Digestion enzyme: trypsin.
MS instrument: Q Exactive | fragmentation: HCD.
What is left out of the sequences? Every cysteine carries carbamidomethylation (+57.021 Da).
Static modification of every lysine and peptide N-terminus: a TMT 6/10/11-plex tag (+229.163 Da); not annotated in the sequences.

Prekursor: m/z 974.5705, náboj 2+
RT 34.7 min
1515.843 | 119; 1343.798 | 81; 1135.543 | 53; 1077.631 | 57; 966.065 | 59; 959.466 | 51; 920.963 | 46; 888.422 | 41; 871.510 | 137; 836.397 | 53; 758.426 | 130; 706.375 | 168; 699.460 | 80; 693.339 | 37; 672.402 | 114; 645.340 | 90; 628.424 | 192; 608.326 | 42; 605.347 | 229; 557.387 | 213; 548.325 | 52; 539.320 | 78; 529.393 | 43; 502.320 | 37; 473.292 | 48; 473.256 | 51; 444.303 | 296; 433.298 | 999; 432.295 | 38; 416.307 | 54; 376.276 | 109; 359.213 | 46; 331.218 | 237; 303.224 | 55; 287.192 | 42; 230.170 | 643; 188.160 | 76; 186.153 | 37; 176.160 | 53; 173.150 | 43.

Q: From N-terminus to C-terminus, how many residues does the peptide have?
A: 13 residues in total.

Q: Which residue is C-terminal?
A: That is lysine (K).

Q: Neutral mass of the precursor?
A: Evaluating 2 × (m/z − 1.00728) gives 1947.126 Da.

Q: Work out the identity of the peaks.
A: 376.276 is y1 | 433.298 is y2 | 548.325 is y3 | 605.347 is y4 | 1077.631 is y6 | 539.320 is y6^2 | 331.218 is b1 | 444.303 is b2 | 557.387 is b3 | 628.424 is b4 | 699.460 is b5 | 871.510 is b7 | 1343.798 is b9 | 672.402 is b9^2 | 1515.843 is b11 | 758.426 is b11^2 | 303.224 is a1 | 416.307 is a2 | 529.393 is a3 | 966.065 is p-NH3^2 | 473.292 is internal DK | 645.340 is internal GDKD | 230.170 is tag ion

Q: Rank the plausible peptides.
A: TLLAAGDKDGDGK
Certainty: confident

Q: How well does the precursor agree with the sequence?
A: The theoretical value, m/z 974.5695, yields a relative error of +1.0 ppm.

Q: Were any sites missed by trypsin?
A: Uncut after K8; total 1.

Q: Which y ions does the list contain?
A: y1, y2, y3, y4 and y6.

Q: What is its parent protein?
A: Parvalbumin alpha (Pvalb, P32848), residues 85 to 97.